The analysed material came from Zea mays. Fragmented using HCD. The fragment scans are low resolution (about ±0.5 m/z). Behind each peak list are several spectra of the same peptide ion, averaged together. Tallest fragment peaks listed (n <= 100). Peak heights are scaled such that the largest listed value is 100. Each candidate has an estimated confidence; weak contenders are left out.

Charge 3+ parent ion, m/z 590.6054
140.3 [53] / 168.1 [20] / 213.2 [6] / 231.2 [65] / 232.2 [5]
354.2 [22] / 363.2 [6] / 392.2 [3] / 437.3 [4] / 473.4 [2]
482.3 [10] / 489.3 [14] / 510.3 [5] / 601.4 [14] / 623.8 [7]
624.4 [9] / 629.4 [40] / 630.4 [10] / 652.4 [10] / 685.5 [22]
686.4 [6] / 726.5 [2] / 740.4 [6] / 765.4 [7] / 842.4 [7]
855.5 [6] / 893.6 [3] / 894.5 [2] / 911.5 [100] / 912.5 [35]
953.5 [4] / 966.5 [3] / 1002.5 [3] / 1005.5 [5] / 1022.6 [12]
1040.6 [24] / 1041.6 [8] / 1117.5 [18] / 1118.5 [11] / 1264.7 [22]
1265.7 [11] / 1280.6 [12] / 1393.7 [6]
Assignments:
  685.5 y5
  911.5 y7
  1040.6 y8
  1264.7 y10
  231.2 b2
  893.6 y7-18
  1022.6 y8-18
  213.2 b2-18
  489.3 b4-17
  842.4 b7-17
  686.4 y5+i
  894.5 y7-18+i
  912.5 y7+i
  1041.6 y8+i
  1265.7 y10+i
Candidate: TEFQSHEPEFDYLK [fairly confident, 90%]
PTMs: none; Monoisotopic mass: 1768.7944 Da; Matched intensity: 53%; Residues the ladder does not order: T1-E2, F3-Q4, S5-H6, P8-E9, F10-K14